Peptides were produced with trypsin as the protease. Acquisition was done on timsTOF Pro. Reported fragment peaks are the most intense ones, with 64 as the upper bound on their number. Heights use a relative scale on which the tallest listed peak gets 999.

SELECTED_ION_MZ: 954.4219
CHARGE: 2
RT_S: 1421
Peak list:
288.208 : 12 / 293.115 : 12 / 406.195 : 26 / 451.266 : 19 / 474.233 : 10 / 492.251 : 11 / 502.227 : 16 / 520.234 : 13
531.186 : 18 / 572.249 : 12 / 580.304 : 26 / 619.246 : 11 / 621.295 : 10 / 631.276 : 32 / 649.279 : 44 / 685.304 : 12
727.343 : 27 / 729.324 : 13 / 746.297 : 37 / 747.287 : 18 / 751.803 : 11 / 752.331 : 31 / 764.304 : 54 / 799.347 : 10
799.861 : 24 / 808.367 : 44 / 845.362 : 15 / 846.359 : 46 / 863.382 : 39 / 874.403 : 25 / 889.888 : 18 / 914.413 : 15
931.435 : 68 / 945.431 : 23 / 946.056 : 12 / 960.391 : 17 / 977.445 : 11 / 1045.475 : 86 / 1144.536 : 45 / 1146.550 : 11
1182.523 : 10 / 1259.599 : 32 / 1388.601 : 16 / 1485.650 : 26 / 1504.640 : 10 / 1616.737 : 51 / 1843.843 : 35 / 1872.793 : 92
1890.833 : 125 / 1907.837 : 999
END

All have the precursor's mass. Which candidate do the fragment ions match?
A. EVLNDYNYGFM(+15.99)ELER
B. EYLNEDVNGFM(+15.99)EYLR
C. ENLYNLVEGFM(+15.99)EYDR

The answer is B.

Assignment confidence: near certain
Assigned peaks:
- y2, 288.208
- b2, 293.115
- b3, 406.195
- y3, 451.266
- b4-H2O, 502.227
- b4, 520.234
- y4, 580.304
- y10-H2O 2+, 621.295
- b5-H2O, 631.276
- b5, 649.279
- y5, 727.343
- b6-H2O, 746.297
- b6-NH3, 747.287
- b6, 764.304
- y13-NH3 2+, 799.861
- y13 2+, 808.367
- b7-H2O, 845.362
- b7-NH3, 846.359
- b7, 863.382
- y6, 874.403
- y14 2+, 889.888
- y7-NH3, 914.413
- y7, 931.435
- prec-H2O 2+, 945.431
- b8-NH3, 960.391
- y8, 1045.475
- y9, 1144.536
- y11, 1388.601
- y12-NH3, 1485.650
- prec, 1907.837